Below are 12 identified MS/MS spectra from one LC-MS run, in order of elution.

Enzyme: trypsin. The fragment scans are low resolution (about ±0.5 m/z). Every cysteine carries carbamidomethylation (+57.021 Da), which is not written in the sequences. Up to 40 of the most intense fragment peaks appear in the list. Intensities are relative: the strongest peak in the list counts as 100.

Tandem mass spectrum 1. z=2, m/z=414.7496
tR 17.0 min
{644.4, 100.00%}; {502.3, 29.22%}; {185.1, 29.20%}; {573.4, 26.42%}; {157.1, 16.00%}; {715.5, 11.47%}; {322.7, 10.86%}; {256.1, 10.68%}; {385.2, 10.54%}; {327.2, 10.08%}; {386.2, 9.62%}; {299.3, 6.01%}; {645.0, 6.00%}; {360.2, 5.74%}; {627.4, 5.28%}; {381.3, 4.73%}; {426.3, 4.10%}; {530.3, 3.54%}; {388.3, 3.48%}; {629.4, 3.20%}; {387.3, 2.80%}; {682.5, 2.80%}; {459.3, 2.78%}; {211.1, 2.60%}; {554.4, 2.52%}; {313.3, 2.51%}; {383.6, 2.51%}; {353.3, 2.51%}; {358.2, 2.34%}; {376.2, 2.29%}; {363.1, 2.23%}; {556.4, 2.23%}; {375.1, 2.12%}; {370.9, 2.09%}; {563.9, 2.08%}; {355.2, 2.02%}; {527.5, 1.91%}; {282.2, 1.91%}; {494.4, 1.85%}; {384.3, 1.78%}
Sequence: LAAAVQQK
Probability correct: 0.99
Explained intensity: 79%
Backbone bonds with an ion: 7 of 7
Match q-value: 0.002
Precursor neutral mass: 827.485 Da
Residues whose order the peaks leave open: none
Fragment matches:
m/z 502.3: y4
m/z 573.4: y5
m/z 644.4: y6
m/z 322.7: y6^2
m/z 715.5: y7
m/z 358.2: y7^2
m/z 185.1: b2
m/z 256.1: b3
m/z 327.2: b4
m/z 426.3: b5
m/z 554.4: b6
m/z 682.5: b7
m/z 385.2: y3-H2O
m/z 556.4: y5-NH3
m/z 627.4: y6-NH3
m/z 157.1: a2
m/z 299.3: a4

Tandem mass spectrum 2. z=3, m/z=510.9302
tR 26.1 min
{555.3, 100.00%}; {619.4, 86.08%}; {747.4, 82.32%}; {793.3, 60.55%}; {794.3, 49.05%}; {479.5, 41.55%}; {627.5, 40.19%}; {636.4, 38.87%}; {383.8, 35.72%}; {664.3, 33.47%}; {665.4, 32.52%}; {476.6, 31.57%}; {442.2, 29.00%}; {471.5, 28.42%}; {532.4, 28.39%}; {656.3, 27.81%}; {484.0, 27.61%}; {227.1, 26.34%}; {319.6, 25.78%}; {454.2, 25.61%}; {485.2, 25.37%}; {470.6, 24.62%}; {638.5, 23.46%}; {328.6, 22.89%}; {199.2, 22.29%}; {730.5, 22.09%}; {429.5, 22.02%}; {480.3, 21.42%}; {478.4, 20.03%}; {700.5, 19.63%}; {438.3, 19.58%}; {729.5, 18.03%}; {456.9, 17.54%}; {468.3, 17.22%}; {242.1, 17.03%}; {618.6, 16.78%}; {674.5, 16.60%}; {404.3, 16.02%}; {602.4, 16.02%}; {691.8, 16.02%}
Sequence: IQEALTQQSQEQK
Probability correct: 0.99
Explained intensity: 40%
Backbone bonds with an ion: 8 of 12
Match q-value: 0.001
Precursor neutral mass: 1529.769 Da
Residues whose order the peaks leave open: I1-Q2, E3-A4, E11-K13
Fragment matches:
m/z 404.3: y3
m/z 532.4: y4
m/z 619.4: y5
m/z 747.4: y6
m/z 438.3: y7^2
m/z 242.1: b2
m/z 442.2: b4
m/z 555.3: b5
m/z 656.3: b6
m/z 328.6: b6^2
m/z 456.9: b8^2
m/z 700.5: y12-H2O^2
m/z 383.8: b7-H2O^2

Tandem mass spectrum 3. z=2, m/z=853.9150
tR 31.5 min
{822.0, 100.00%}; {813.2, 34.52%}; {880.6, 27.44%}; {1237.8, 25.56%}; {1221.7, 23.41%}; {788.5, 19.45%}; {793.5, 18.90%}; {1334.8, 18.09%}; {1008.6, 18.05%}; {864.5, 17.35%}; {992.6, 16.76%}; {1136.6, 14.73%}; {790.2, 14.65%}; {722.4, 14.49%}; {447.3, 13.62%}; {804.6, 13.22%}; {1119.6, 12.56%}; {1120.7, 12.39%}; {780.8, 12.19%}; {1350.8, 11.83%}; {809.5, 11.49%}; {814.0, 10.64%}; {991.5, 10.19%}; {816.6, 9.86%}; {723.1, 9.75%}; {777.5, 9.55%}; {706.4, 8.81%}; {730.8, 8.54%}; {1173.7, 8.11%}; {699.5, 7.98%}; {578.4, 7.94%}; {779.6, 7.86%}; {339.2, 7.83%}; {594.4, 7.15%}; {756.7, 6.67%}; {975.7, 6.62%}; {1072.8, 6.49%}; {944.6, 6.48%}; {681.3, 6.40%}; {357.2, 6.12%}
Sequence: MPQLTQQSAQM[Oxidation]TQAK
Probability correct: 0.99
Explained intensity: 40%
Backbone bonds with an ion: 10 of 14
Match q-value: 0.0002
Precursor neutral mass: 1705.815 Da
Residues whose order the peaks leave open: P2-Q3, T12-K15
Fragment matches:
m/z 447.3: y4
m/z 594.4: y5
m/z 722.4: y6
m/z 793.5: y7
m/z 880.6: y8
m/z 1008.6: y9
m/z 1136.6: y10
m/z 1237.8: y11
m/z 1350.8: y12
m/z 788.5: y14^2
m/z 357.2: b3
m/z 699.5: b6
m/z 991.5: y9-NH3
m/z 1119.6: y10-NH3
m/z 779.6: y14-H2O^2
m/z 339.2: b3-H2O
m/z 681.3: b6-H2O
m/z 809.5: b7-H2O

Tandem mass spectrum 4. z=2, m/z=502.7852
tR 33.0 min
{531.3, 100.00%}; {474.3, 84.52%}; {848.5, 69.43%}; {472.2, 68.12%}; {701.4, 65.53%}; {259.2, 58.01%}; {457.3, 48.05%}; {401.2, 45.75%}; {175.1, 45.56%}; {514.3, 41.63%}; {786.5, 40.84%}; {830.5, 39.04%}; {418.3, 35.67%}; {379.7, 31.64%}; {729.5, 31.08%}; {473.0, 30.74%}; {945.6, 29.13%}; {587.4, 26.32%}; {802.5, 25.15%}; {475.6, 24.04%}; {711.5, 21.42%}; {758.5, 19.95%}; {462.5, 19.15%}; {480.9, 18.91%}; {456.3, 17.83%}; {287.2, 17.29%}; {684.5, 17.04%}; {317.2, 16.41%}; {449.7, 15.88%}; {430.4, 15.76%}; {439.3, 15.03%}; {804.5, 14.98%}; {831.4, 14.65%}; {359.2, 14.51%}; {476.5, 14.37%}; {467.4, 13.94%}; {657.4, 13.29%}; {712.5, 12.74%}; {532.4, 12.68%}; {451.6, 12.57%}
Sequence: RFNIPTTR
Probability correct: 0.99
Explained intensity: 62%
Backbone bonds with an ion: 6 of 7
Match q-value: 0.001
Precursor neutral mass: 1003.556 Da
Residues whose order the peaks leave open: P5-T6
Fragment matches:
m/z 175.1: y1
m/z 474.3: y4
m/z 587.4: y5
m/z 701.4: y6
m/z 848.5: y7
m/z 418.3: b3
m/z 531.3: b4
m/z 729.5: b6
m/z 830.5: b7
m/z 259.2: y2-NH3
m/z 359.2: y3-H2O
m/z 456.3: y4-H2O
m/z 684.5: y6-NH3
m/z 287.2: b2-NH3
m/z 401.2: b3-NH3
m/z 514.3: b4-NH3
m/z 711.5: b6-H2O
m/z 802.5: a7
m/z 532.4: b4 isotope
m/z 712.5: b6-H2O isotope

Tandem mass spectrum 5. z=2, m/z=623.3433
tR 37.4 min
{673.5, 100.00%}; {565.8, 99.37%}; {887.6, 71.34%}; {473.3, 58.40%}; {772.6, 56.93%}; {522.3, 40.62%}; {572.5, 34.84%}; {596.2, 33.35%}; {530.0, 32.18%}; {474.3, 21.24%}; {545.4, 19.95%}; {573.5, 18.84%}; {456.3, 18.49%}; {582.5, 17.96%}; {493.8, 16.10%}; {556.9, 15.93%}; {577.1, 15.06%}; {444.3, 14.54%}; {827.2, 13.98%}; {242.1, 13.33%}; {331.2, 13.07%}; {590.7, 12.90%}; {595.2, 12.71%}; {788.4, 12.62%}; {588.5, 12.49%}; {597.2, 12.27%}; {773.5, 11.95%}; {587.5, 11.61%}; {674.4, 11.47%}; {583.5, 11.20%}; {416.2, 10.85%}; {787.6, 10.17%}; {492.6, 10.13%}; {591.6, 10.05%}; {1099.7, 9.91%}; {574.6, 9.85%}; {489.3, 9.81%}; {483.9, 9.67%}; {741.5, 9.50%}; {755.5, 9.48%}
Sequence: DSGVDVTVGLRK
Probability correct: 0.99
Explained intensity: 68%
Backbone bonds with an ion: 10 of 11
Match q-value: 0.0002
Precursor neutral mass: 1244.672 Da
Residues whose order the peaks leave open: L10-R11
Fragment matches:
m/z 416.2: y3
m/z 473.3: y4
m/z 572.5: y5
m/z 673.5: y6
m/z 772.6: y7
m/z 887.6: y8
m/z 444.3: y8^2
m/z 493.8: y9^2
m/z 522.3: y10^2
m/z 565.8: y11^2
m/z 474.3: b5
m/z 674.4: b7
m/z 1099.7: b11
m/z 556.9: y11-H2O^2
m/z 242.1: b3-H2O
m/z 331.2: a4
m/z 545.4: a6
m/z 456.3: y4-NH3 or b5-H2O
m/z 755.5: y7-NH3 or b8-H2O

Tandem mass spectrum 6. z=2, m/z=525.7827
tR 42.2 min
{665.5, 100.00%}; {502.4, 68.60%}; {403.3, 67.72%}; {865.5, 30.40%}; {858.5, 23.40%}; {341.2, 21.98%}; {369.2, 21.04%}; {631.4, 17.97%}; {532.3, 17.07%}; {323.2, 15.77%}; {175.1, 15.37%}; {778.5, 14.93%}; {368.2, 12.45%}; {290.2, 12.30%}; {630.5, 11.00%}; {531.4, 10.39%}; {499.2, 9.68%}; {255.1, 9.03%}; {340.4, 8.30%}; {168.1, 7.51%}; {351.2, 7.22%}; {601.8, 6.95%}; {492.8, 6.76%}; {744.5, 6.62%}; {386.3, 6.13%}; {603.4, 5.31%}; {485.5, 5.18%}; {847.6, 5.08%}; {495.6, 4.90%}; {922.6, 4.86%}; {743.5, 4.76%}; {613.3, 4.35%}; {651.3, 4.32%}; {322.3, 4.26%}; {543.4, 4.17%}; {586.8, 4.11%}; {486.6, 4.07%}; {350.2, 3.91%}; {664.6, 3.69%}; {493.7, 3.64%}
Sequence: QGSLYVLDR
Probability correct: 0.99
Explained intensity: 77%
Backbone bonds with an ion: 8 of 8
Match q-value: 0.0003
Precursor neutral mass: 1049.551 Da
Residues whose order the peaks leave open: none
Fragment matches:
m/z 175.1: y1
m/z 290.2: y2
m/z 403.3: y3
m/z 502.4: y4
m/z 665.5: y5
m/z 778.5: y6
m/z 865.5: y7
m/z 922.6: y8
m/z 847.6: y7-H2O
m/z 168.1: b2-H2O
m/z 255.1: b3-H2O
m/z 368.2: b4-H2O
m/z 369.2: b4-NH3
m/z 531.4: b5-H2O
m/z 532.3: b5-NH3
m/z 630.5: b6-H2O
m/z 631.4: b6-NH3
m/z 743.5: b7-H2O
m/z 744.5: b7-NH3
m/z 858.5: b8-H2O

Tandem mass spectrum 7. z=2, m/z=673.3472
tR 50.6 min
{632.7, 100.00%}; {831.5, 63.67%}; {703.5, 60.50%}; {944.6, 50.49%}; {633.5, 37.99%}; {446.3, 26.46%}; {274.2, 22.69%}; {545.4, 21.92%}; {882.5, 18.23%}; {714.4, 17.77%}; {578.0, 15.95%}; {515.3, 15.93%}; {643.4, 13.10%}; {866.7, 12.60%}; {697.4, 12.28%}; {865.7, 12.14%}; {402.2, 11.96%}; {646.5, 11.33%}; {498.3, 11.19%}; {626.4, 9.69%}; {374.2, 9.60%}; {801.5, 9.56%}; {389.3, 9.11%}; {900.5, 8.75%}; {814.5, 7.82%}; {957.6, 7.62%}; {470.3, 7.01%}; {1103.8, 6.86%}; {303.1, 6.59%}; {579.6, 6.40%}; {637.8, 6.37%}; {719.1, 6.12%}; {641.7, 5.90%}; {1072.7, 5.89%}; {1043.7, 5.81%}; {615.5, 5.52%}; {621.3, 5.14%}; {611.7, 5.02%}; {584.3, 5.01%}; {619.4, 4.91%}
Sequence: GMNVLQASVGDVR
Probability correct: 0.99
Explained intensity: 64%
Backbone bonds with an ion: 10 of 12
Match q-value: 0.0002
Precursor neutral mass: 1344.680 Da
Residues whose order the peaks leave open: G1-M2, V12-R13
Fragment matches:
m/z 274.2: y2
m/z 389.3: y3
m/z 446.3: y4
m/z 545.4: y5
m/z 703.5: y7
m/z 831.5: y8
m/z 944.6: y9
m/z 1043.7: y10
m/z 579.6: y11^2
m/z 303.1: b3
m/z 402.2: b4
m/z 515.3: b5
m/z 643.4: b6
m/z 714.4: b7
m/z 801.5: b8
m/z 900.5: b9
m/z 957.6: b10
m/z 1072.7: b11
m/z 814.5: y8-NH3
m/z 498.3: b5-NH3
m/z 626.4: b6-NH3
m/z 697.4: b7-NH3
m/z 882.5: b9-H2O
m/z 374.2: a4

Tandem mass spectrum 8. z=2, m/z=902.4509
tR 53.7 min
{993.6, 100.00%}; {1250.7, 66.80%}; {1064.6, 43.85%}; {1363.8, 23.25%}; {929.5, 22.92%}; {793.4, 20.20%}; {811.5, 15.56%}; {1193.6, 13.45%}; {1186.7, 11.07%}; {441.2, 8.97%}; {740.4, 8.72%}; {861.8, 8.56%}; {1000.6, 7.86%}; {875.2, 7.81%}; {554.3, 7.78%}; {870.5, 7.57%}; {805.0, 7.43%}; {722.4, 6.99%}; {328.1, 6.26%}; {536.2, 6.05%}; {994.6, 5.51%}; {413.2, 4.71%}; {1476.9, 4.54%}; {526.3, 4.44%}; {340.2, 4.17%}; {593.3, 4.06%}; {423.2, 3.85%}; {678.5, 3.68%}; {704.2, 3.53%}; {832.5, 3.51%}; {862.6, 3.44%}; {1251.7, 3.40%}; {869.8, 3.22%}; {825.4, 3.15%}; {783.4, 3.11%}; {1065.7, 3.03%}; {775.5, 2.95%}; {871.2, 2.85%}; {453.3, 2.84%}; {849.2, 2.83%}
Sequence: TPEIIGEAPAM[Oxidation]QEVFR
Probability correct: 0.99
Explained intensity: 78%
Backbone bonds with an ion: 8 of 15
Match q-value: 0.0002
Precursor neutral mass: 1802.887 Da
Residues whose order the peaks leave open: T1-E3, P9-A10, Q12-R16
Fragment matches:
m/z 678.5: y5
m/z 825.4: y6
m/z 993.6: y8
m/z 1064.6: y9
m/z 1193.6: y10
m/z 1250.7: y11
m/z 1363.8: y12
m/z 1476.9: y13
m/z 328.1: b3
m/z 441.2: b4
m/z 554.3: b5
m/z 740.4: b7
m/z 811.5: b8
m/z 423.2: b4-H2O
m/z 536.2: b5-H2O
m/z 593.3: b6-H2O
m/z 722.4: b7-H2O
m/z 793.4: b8-H2O
m/z 413.2: a4
m/z 526.3: a5
m/z 783.4: a8
m/z 994.6: y8 isotope
m/z 1065.7: y9 isotope
m/z 1251.7: y11 isotope

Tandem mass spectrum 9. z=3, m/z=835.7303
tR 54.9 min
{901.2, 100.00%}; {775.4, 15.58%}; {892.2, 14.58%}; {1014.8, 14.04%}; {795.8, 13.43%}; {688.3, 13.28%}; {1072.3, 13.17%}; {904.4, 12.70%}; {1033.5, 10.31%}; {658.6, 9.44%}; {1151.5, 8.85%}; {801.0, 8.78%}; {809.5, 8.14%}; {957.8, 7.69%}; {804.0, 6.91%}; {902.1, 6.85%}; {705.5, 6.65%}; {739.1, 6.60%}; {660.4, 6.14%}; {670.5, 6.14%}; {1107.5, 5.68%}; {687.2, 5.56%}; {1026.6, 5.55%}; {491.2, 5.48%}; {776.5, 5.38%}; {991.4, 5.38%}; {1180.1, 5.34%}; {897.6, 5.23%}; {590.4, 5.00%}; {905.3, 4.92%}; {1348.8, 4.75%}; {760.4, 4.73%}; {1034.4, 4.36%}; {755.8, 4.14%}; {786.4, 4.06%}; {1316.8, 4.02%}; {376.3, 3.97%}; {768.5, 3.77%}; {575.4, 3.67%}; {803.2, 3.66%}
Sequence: FGSADNIPNLKDSLEEGQVDDGGK
Probability correct: 0.99
Explained intensity: 67%
Backbone bonds with an ion: 11 of 23
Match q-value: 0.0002
Precursor neutral mass: 2504.169 Da
Residues whose order the peaks leave open: F1-S3, N6-I7, P8-N9, L10-L14, G17-Q18, D21-K24
Fragment matches:
m/z 376.3: y4
m/z 491.2: y5
m/z 590.4: y6
m/z 775.4: y8
m/z 904.4: y9
m/z 1033.5: y10
m/z 795.8: y15^2
m/z 901.2: y17^2
m/z 1014.8: y19^2
m/z 1072.3: y20^2
m/z 1107.5: y21^2
m/z 705.5: b7
m/z 892.2: y17-H2O^2
m/z 688.3: b7-NH3
m/z 1151.5: b22^2 or y22^2
m/z 776.5: y8 isotope
m/z 905.3: y9 isotope
m/z 1034.4: y10 isotope

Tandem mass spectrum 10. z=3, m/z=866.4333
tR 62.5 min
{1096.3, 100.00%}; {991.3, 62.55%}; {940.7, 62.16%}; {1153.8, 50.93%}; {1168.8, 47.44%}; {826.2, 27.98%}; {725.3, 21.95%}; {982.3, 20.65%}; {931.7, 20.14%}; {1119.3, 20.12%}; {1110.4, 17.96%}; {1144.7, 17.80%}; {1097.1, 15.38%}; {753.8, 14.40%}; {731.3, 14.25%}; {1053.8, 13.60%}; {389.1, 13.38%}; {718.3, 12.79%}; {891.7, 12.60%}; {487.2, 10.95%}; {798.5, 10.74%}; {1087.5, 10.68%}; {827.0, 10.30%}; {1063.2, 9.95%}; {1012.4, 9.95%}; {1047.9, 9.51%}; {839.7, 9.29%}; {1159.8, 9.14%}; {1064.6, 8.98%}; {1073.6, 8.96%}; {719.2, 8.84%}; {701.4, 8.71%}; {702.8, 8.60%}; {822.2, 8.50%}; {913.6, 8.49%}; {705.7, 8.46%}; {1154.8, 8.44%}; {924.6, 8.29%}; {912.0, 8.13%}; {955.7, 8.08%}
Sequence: QYDPLTGTPLTHEACDQLTIVPK
Probability correct: 0.99
Explained intensity: 62%
Backbone bonds with an ion: 11 of 22
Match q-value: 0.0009
Precursor neutral mass: 2596.278 Da
Residues whose order the peaks leave open: Q1-Y2, T8-T11, H12-E13, Q17-K23
Fragment matches:
m/z 798.5: y7
m/z 913.6: y8
m/z 1073.6: y9
m/z 1144.7: y10
m/z 705.7: y12^2
m/z 912.0: y16^2
m/z 940.7: y17^2
m/z 991.3: y18^2
m/z 1047.9: y19^2
m/z 1096.3: y20^2
m/z 731.3: y20^3
m/z 1153.8: y21^2
m/z 718.3: b6
m/z 389.1: b3-H2O
m/z 701.4: b6-NH3
m/z 891.7: b16-H2O^2
m/z 1168.8: b21-H2O^2
m/z 487.2: b4-NH3 or b9^2

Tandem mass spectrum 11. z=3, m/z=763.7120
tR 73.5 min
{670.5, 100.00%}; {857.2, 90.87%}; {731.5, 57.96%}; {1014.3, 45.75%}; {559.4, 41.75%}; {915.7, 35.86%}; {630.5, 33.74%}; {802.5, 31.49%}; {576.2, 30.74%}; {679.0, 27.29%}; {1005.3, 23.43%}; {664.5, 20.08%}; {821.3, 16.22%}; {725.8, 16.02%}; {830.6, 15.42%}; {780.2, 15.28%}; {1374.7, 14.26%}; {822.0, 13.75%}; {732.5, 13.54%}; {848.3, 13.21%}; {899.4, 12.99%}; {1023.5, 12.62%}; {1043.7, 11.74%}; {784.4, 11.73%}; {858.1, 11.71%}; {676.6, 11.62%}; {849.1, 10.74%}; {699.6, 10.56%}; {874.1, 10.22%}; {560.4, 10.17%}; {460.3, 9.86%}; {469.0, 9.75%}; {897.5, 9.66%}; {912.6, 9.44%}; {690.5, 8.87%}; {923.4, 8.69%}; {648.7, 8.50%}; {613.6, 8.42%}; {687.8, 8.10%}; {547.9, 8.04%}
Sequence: FDPDTPLEETASALATAVQQGK
Probability correct: 0.90
Explained intensity: 61%
Backbone bonds with an ion: 8 of 21
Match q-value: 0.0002
Precursor neutral mass: 2288.114 Da
Residues whose order the peaks leave open: F1-D2, P3-T5, P6-L14, G21-K22
Fragment matches:
m/z 460.3: y4
m/z 559.4: y5
m/z 630.5: y6
m/z 731.5: y7
m/z 802.5: y8
m/z 1014.3: y20^2
m/z 576.2: b5
m/z 780.2: b15^2
m/z 830.6: b16^2
m/z 1043.7: b20^2
m/z 1005.3: y20-H2O^2
m/z 679.0: b13-H2O^2 or y14-H2O^2
m/z 687.8: b13^2 or y14^2
m/z 857.2: b17-H2O^2 or y17^2
m/z 897.5: b8-H2O or y9-H2O
m/z 915.7: y9 or b18^2
m/z 1374.7: y14 or b13
m/z 560.4: y5 isotope
m/z 732.5: y7 isotope

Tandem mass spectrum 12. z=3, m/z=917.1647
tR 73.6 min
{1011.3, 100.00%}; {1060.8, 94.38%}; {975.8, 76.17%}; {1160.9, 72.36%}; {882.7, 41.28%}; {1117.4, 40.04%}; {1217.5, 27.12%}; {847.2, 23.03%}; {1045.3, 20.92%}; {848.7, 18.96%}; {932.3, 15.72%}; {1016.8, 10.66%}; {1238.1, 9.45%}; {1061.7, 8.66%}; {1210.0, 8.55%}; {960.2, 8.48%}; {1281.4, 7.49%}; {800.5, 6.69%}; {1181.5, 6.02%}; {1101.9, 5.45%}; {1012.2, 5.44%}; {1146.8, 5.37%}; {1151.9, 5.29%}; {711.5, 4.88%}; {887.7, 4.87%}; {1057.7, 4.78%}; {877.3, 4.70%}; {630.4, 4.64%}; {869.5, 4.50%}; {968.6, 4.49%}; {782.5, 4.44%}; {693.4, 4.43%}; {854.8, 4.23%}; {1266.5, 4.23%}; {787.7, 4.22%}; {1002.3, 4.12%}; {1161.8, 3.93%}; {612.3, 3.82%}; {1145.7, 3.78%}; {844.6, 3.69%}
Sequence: STQISLVASVANAYLTWQADKELLK
Probability correct: 0.90
Explained intensity: 79%
Backbone bonds with an ion: 9 of 24
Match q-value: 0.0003
Precursor neutral mass: 2748.472 Da
Residues whose order the peaks leave open: S1-T2, L6-V7, N12-K25
Fragment matches:
m/z 847.2: y14^2
m/z 882.7: y15^2
m/z 932.3: y16^2
m/z 975.8: y17^2
m/z 1011.3: y18^2
m/z 1117.4: y20^2
m/z 1160.9: y21^2
m/z 1217.5: y22^2
m/z 1281.4: y23^2
m/z 800.5: b8
m/z 1057.7: b11
m/z 848.7: y23-H2O^3
m/z 711.5: b7-H2O
m/z 782.5: b8-H2O
m/z 869.5: b9-H2O
m/z 968.6: b10-H2O
m/z 1060.8: y19^2 or b20^2